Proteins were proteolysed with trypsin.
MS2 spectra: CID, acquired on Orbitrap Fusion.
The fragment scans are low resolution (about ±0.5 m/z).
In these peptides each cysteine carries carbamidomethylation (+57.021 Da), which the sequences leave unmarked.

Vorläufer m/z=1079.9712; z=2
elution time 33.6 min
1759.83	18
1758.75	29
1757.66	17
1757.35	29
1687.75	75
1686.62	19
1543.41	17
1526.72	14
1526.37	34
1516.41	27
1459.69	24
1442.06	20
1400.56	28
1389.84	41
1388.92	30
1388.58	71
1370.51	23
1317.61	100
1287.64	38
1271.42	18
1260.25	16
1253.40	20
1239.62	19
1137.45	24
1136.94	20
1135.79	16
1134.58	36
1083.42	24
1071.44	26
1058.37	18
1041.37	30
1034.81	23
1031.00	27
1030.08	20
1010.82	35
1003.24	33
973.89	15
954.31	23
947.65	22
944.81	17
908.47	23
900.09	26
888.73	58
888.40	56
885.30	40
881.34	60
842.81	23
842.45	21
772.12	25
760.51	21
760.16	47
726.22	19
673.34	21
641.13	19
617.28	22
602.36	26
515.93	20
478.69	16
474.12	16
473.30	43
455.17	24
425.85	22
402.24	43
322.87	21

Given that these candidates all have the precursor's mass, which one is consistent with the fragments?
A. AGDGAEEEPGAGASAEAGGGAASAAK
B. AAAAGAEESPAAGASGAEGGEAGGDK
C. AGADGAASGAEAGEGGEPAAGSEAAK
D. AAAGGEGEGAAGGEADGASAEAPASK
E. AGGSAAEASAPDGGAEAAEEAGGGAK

Choice D, AAAGGEGEGAAGGEADGASAEAPASK. Compare the matched b and y ions: 3 for A, 5 for B, 1 for C, 18 for D and 3 for E.

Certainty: 0.99
What each peak is:
mz,ion
402.24,y4
473.30,y5
602.36,y6
673.34,y7
760.16,y8
888.40,y10
1003.24,y11
1317.61,y15
1388.58,y16
1459.69,y17
944.81,y22(2+)
842.45,b11
1271.42,b16
1686.62,b21
1757.66,b22
455.17,y5-H2O
1370.51,y16-H2O
881.34,b12-H2O
1253.40,b16-H2O
474.12,y5 13C